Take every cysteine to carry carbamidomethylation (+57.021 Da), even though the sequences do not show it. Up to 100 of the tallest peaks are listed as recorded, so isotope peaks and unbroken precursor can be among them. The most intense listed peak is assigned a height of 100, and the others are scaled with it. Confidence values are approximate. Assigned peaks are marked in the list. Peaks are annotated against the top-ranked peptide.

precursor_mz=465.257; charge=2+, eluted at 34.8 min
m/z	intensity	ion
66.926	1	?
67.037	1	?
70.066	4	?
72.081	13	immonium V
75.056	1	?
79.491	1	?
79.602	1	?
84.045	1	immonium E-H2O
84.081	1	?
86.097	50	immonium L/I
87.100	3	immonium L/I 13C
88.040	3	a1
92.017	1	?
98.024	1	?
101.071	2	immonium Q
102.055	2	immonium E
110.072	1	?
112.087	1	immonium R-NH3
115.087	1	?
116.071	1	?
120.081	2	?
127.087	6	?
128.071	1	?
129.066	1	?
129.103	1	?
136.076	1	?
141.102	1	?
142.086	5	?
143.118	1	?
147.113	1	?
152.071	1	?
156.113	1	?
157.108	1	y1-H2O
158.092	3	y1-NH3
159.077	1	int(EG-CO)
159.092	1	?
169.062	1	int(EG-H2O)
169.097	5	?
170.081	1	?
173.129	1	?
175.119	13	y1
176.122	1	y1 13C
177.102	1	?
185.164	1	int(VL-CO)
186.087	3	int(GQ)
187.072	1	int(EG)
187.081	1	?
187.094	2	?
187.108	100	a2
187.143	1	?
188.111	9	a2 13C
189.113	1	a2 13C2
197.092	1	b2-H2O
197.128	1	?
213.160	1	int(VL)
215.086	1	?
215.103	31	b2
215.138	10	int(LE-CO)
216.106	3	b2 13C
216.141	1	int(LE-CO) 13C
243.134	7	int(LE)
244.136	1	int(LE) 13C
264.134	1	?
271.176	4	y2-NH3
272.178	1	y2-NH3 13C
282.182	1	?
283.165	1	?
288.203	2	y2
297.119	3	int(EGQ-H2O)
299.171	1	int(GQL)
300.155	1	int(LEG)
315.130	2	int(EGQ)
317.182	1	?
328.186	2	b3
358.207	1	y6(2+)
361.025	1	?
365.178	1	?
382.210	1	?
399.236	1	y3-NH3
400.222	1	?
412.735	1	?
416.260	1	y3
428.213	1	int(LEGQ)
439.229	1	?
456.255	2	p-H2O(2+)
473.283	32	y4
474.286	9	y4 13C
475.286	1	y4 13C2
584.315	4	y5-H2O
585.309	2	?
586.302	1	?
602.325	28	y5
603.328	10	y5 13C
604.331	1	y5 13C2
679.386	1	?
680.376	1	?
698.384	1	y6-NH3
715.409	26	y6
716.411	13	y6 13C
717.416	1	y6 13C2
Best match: DVLEGQLR
Match probability: 99%
Mods: none; Explained intensity: 88%; Bonds covered: 6 of 7; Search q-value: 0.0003; Observed mass: 928.499 Da; Stretches of unproven order: D1-V2

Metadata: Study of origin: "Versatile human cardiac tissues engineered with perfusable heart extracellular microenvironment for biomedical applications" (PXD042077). The material is from Sus scrofa domesticus. Sample details: material: decellularized heart extracellular matrix hydrogel. Enzymatic digestion was performed using trypsin. The instrument was Q Exactive HF, and the fragmentation method was HCD.